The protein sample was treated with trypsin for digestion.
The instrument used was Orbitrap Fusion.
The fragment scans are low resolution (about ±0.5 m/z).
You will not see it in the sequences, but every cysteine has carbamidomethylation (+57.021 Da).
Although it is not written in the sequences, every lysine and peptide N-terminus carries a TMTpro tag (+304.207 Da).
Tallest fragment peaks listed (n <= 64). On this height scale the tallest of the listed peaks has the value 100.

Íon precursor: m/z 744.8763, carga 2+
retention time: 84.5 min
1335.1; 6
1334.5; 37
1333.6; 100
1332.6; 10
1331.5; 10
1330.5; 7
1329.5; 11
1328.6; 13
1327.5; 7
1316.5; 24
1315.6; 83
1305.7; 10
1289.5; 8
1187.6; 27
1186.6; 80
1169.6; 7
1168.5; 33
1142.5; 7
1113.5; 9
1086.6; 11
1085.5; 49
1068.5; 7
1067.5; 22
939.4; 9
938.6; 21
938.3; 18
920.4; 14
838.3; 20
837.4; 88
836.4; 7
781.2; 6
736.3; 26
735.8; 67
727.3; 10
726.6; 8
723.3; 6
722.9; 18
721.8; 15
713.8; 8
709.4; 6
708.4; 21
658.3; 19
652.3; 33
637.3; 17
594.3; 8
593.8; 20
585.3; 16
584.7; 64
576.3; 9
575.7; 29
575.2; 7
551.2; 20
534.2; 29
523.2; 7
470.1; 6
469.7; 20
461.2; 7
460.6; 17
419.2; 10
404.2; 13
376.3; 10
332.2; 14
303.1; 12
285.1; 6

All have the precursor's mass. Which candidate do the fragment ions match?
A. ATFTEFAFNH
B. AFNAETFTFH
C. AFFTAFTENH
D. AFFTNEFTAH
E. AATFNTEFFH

B; AFNAETFTFH. Matched b and y ions by option: 3 for A, 15 for B, 4 for C, 5 for D and 5 for E.

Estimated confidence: confident
Marked peaks: y_2-H2O 285.1; y_2 303.1; b_1 376.3; y_3 404.2; b_2 523.2; y_4-NH3 534.2; y_4 551.2; b_3 637.3; y_5 652.3; b_4 708.4; b_4 13C 709.4; parent-H2O++ 735.8; y_6 781.2; b_5 837.4; b_5 13C 838.3; b_6-H2O 920.4; b_7-H2O 1067.5; b_7 1085.5; b_7 13C 1086.6; y_9 1113.5; b_8-H2O 1168.5; b_8 1186.6; b_8 13C 1187.6; a_9 1305.7; b_9-H2O 1315.6; b_9-H2O 13C 1316.5; b_9 1333.6; b_9 13C 1334.5